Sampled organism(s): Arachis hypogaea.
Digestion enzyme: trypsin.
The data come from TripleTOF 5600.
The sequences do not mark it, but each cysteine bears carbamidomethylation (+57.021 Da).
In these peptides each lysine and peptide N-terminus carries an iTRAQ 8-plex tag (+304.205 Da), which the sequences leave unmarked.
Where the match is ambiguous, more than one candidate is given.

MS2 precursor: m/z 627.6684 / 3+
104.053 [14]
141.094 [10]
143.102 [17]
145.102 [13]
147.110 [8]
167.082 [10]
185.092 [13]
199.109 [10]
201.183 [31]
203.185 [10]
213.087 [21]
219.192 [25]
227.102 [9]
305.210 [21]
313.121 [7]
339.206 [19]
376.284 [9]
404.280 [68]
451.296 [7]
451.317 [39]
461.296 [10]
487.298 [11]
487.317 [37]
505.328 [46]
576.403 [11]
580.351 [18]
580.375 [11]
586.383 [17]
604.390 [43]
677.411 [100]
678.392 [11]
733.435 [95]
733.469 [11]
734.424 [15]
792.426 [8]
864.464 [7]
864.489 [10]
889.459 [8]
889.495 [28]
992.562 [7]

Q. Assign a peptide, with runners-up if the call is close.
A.
#1 VTVEMQPDPEK (confidence 0.99)

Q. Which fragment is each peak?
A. 104.053 M immonium; 185.092 int. PD-CO; 199.109 int. PE-CO; 213.087 int. PD; 227.102 int. PE; 305.210 cleaved tag; 339.206 y3 2+; 376.284 a1; 404.280 b1; 451.317 y1; 487.317 b2-H2O; 505.328 b2; 576.403 a3; 580.351 y2; 586.383 b3-H2O; 604.390 b3; 677.411 y3; 733.435 b4; 792.426 y4; 864.489 b5; 889.495 y5

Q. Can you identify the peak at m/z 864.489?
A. At m/z 864.489: b5, corresponding to the first 5 residues (VTVEM), charge 1+.

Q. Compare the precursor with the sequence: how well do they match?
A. Calculation gives m/z 627.6798, hence an error of -18.1 ppm.